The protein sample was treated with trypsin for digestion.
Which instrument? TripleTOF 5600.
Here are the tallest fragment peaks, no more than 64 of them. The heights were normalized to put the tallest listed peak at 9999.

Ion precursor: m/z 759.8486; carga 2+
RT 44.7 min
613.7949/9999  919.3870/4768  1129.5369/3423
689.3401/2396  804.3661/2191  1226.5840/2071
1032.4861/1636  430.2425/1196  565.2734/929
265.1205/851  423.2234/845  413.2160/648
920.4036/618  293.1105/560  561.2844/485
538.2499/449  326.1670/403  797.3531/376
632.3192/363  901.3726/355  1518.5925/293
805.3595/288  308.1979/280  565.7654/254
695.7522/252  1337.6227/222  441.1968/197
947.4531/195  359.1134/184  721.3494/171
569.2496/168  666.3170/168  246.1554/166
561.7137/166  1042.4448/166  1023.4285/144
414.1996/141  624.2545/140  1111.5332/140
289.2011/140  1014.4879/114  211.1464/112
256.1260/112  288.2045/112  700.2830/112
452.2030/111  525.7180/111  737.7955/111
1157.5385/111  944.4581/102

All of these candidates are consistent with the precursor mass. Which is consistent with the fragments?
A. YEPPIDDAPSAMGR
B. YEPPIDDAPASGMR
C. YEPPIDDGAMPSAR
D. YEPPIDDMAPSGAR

Selected: C, YEPPIDDGAMPSAR. Per candidate, the matched b and y ions number 9 for A, 9 for B, 13 for C and 10 for D.

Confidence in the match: 0.99
Peak assignments: y2 = 246.1554; y4 = 430.2425; y5 = 561.2844; y6 = 632.3192; y7 = 689.3401; y8 = 804.3661; y9 = 919.3870; y10 = 1032.4861; y11 = 1129.5369; y11^2+ = 565.2734; y12 = 1226.5840; y12^2+ = 613.7949; b2 = 293.1105; y4-NH3 = 413.2160; y9-H2O = 901.3726; y11-H2O = 1111.5332; y13-H2O = 1337.6227; a2 = 265.1205; internal PI = 211.1464; internal PPI = 308.1979; internal PPID = 423.2234; internal PIDD = 441.1968; internal PPIDD = 538.2499